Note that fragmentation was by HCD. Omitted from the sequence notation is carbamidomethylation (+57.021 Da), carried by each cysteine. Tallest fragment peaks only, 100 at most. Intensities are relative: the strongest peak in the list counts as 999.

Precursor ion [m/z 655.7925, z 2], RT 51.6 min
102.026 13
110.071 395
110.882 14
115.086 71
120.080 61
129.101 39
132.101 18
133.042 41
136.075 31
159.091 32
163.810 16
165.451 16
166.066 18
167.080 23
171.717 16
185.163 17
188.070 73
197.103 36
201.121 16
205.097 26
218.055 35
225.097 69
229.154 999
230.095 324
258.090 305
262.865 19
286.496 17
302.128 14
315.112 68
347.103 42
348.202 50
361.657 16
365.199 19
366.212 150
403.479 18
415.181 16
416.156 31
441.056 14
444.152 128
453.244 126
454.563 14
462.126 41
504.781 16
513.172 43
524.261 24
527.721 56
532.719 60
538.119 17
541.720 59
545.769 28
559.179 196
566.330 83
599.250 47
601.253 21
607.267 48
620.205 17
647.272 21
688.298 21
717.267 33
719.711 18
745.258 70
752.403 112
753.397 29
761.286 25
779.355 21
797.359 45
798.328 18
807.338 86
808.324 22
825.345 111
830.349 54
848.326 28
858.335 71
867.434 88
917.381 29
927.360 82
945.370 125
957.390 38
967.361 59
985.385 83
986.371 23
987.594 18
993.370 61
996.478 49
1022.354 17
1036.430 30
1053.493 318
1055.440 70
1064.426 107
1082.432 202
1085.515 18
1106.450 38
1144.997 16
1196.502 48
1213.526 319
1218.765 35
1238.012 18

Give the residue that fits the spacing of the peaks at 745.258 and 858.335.
A gap of 113.077 fits leucine or isoleucine (L/I), residue mass 113.084.

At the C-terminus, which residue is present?
It is leucine or isoleucine (L/I).

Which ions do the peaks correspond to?
y1 (132.101) | y2 (229.154) | y3 (366.212) | y4 (453.244) | y5 (566.330) | y6 (752.403) | y7 (867.434) | y8 (996.478) | y9 (1053.493) | y10 (1213.526) | y10^2 (607.267) | b2 (258.090) | b3 (315.112) | b4 (444.152) | b5 (559.179) | b6 (745.258) | b7 (858.335) | b8 (945.370) | b9 (1082.432) | b9^2 (541.720) | y3-H2O (348.202) | b8-H2O (927.360) | b9-H2O (1064.426) | b9-H2O^2 (532.719) | a2 (230.095) | a4 (416.156) | a6 (717.267) | a7 (830.349) | a8 (917.381) | int SH-CO (197.103) | int LS (201.121) | int SH (225.097) | int CGE (347.103) | int CGED (462.126) | int WLSH (524.261) | immonium H (110.071) | immonium C(cam) (133.042) | immonium W (159.091)

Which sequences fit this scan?
PCGEDWLSHPL (confidence 99%)